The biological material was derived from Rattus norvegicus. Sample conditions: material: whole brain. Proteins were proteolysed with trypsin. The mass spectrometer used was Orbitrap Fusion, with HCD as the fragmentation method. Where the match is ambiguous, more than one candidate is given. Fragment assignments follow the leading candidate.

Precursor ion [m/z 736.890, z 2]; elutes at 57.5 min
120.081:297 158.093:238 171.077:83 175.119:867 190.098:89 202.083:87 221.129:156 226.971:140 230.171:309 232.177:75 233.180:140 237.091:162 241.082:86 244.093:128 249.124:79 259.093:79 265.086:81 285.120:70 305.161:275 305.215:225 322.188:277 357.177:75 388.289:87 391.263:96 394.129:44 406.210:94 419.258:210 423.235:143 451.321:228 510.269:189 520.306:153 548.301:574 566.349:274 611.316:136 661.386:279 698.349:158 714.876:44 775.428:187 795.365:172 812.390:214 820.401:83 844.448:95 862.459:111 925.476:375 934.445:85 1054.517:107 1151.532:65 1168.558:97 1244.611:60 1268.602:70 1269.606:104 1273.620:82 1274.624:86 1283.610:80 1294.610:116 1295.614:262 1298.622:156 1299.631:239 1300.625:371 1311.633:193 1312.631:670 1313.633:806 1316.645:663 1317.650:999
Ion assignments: 175.119 y1 +R | 322.188 y2 +F | 423.235 y3 +T | 510.269 y4 +S | 611.316 y5 +T | 698.349 y6 +S | 812.390 y7 +N | 925.476 y8 +I | 1054.517 y9 +E | 419.258 b1 +[+304.2071]-N | 548.301 b2 +E | 661.386 b3 +I | 775.428 b4 +N | 862.459 b5 +S | 158.093 y1-NH3 | 305.161 y2-NH3 | 406.210 y3-NH3 | 795.365 y7-NH3 | 844.448 b5-H2O | 391.263 a1 | 520.306 a2 | 357.177 internal-EIN | 120.081 Imm-F | 305.215 intact tag
Candidates:
  [+304.2071]-NEINSTSTFR | 0.99
Mods: a TMTpro tag on the N-terminus; Elemental formula: C56[13C]7H102N16[15N]2O22; Calculated monoisotopic mass: 1471.7592 Da; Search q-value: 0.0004; Neutral mass: 1471.765 Da; Order taken from the database: none